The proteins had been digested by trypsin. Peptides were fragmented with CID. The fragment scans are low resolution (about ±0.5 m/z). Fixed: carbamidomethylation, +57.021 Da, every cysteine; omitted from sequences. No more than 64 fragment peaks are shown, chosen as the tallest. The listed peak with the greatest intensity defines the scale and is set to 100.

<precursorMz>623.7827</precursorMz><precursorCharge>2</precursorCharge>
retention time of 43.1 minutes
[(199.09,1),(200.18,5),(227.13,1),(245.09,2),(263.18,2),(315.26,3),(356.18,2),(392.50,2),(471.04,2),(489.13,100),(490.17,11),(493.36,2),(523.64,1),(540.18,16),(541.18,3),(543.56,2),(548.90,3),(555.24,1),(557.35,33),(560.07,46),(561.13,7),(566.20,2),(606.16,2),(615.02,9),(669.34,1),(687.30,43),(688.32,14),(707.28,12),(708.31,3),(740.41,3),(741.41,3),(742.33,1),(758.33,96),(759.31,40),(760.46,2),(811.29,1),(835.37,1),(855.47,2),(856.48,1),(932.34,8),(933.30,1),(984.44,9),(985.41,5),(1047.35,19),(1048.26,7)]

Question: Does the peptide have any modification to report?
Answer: No.

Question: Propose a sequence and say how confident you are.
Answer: AKDPQFAPEED
Posterior probability: 99%
Other possibilities: -

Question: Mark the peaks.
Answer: 489.13 y4, 560.07 y5, 707.28 y6, 932.34 y8, 1047.35 y9, 200.18 b2, 315.26 b3, 540.18 b5, 687.30 b6, 758.33 b7, 984.44 b9, 557.35 b10 2+, 740.41 b7-H2O, 741.41 b7-NH3, 615.02 p-H2O 2+, 490.17 y4 isotope, 541.18 b5 isotope, 561.13 y5 isotope, 688.32 b6 isotope, 708.31 y6 isotope, 742.33 b7-NH3 isotope, 759.31 b7 isotope, 933.30 y8 isotope, 985.41 b9 isotope, 1048.26 y9 isotope

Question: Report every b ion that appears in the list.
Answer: b2, b3, b5, b6, b7, b9 and b10.

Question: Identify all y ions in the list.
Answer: y4, y5, y6, y8 and y9.

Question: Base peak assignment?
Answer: The identity of the m/z 489.13 peak is y4: the last 4 residues (PEED), charge 1+.

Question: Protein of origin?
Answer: ATP synthase F(0) complex subunit e, mitochondrial (CGI_10028023, K1REP0), residues 91 to 101; number of other genes with the same peptide: 1.